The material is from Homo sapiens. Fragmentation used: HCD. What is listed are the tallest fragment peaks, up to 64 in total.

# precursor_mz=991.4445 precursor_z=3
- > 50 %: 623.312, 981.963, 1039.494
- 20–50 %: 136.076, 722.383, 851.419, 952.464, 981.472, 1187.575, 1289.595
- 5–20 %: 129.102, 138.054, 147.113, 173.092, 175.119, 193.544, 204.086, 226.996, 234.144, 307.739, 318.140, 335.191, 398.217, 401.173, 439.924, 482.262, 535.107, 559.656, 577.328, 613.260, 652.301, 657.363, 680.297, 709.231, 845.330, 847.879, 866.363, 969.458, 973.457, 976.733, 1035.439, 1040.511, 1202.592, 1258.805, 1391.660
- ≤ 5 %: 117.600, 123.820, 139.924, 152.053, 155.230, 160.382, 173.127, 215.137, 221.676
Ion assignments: 175.119 -> y(1), 623.312 -> y(5), 722.383 -> y(6), 851.419 -> y(7), 952.464 -> y(8), 1039.494 -> y(9), 1202.592 -> y(10), 1289.595 -> y(11), 173.092 -> b(2), 1035.439 -> b(10), 136.076 -> Imm-Y
Assignment: TASYSGAYYAPGYTQTSYSTEVPSTYR as its M+1 isotope [0.80] / TASYSGAYYAPGYTQ[Deamidated]TSYSTEVPSTYR [0.05]
Protein match: BAG family molecular chaperone regulator 4 (BAG4, O95429)
Protein positions: 148-174